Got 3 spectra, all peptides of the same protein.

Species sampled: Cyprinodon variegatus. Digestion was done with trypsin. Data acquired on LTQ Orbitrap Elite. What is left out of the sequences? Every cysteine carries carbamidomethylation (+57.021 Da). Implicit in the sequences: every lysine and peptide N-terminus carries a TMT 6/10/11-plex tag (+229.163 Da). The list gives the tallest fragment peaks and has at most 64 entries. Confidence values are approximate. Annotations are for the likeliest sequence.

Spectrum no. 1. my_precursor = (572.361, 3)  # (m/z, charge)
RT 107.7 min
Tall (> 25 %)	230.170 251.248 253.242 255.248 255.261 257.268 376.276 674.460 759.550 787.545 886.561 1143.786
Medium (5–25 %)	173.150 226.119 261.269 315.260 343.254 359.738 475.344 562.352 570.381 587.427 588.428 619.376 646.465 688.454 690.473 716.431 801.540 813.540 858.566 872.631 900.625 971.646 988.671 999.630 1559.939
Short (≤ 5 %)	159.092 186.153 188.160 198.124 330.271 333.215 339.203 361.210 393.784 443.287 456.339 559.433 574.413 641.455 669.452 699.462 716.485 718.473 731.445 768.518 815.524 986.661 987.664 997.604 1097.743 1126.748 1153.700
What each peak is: y1 +K (376.276), y2 +W (562.352), y3 +G (619.376), y4 +P (716.431), y7 +PAL (997.604), b1 +M (361.210), b2 +K (718.473), b2(2+) (359.738), b3 +P (815.524), b4 +A (886.561), b5 +L (999.630), b7 +PG (1153.700), a1 (333.215), a2 (690.473), a4 (858.566), a5 (971.646), W immonium (159.092), intact tag (230.170)
Top candidate: MKPALPGWK - 0.99

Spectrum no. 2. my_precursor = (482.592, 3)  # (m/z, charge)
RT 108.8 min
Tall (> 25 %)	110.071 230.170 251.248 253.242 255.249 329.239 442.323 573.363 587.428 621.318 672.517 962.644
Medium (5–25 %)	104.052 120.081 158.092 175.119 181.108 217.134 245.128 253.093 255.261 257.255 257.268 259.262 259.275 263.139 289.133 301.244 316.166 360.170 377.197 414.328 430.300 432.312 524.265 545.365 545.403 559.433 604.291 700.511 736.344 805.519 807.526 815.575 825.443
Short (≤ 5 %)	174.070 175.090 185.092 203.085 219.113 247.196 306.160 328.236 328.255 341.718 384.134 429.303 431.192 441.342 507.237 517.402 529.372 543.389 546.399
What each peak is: y1 +R (175.119), y2 +M (306.160), y3 +A (377.197), y4 +F (524.265), y5 +P (621.318), y6 +D (736.344), b1 +V (329.239), b2 +I (442.323), b3 +M (573.363), b5 +HD (825.443), y1-17 (158.092), y2-17 (289.133), y3-17 (360.170), y4-17 (507.237), y5-17 (604.291), a1 (301.244), a2 (414.328), a3 (545.365), int(AM-28) (175.090), int(AM) (203.085), int(PF-28) (217.134), int(FA) (219.113), int(PF) (245.128), int(HD) (253.093), int(PFA) (316.166), int(MHD) (384.134), int(DPFA) (431.192), M immonium (104.052), H immonium (110.071), F immonium (120.081), intact tag (230.170)
Top candidate: VIMHDPFAMR - 0.99

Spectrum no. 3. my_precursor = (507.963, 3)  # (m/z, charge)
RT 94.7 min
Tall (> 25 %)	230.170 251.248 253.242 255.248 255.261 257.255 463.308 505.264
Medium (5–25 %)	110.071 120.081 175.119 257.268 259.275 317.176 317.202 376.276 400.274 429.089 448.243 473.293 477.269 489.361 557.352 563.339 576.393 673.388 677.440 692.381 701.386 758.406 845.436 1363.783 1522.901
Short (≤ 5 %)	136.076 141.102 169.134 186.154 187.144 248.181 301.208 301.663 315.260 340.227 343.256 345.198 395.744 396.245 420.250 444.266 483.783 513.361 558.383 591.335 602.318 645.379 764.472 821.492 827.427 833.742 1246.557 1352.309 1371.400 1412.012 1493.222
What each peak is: y1 +K (376.276), y2 +S (463.308), y3 +L (576.393), y4 +T (677.440), y5 +S (764.472), y6 +G (821.492), b1 +S (317.202), b2 +M (448.243), b3 +G (505.264), b4 +P (602.318), b5 +V (701.386), b6 +G (758.406), b7 +S (845.436), y3-18 (558.383), b7-18 (827.427), a2 (420.250), a3 (477.269), a5 (673.388), intact tag (230.170)
Top candidate: SMGPVGSTLSK - 0.99

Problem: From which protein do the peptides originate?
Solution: phosphoenolpyruvate carboxykinase (GTP) (A0A3Q2FEZ2).

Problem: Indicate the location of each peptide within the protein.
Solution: SMGPVGSTLSK (153-163), MKPALPGWK (305-313), VIMHDPFAMR (482-491).

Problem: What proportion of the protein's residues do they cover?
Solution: A total of 30 of 635 residues (5%).